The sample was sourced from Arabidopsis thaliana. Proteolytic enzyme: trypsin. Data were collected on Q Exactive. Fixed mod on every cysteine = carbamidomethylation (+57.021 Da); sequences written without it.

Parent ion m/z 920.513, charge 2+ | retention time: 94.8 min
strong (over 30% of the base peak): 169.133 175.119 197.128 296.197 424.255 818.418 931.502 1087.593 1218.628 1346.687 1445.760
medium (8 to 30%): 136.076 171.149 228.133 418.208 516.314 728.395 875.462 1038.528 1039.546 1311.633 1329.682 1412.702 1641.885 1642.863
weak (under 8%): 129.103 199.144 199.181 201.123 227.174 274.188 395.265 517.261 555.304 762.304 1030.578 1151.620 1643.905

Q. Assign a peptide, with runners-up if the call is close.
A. VVPVVQMGVIGMIVAGDR (0.99)

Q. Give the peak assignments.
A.
mz,ion
1087.59,y11+
197.13,internal VP
169.13,internal VP-CO
1218.63,y12+
296.20,b3+
818.42,y8+
1346.69,y13+
931.50,y9+
175.12,y1+
1445.76,y14+
424.26,internal PVVQ
171.15,a2+
228.13,internal VQ
1641.89,y16+
418.21,y4+
1030.58,y10+
395.27,b4+
199.14,b2+
Probably co-isolated: LLSLTCLYFPDLEVR (2+), giving b2+ 227.17, y2+ 274.19, y4+ 516.31, y6+ 728.40, y7+ 875.46, y8+ 1038.53, y10+ 1311.63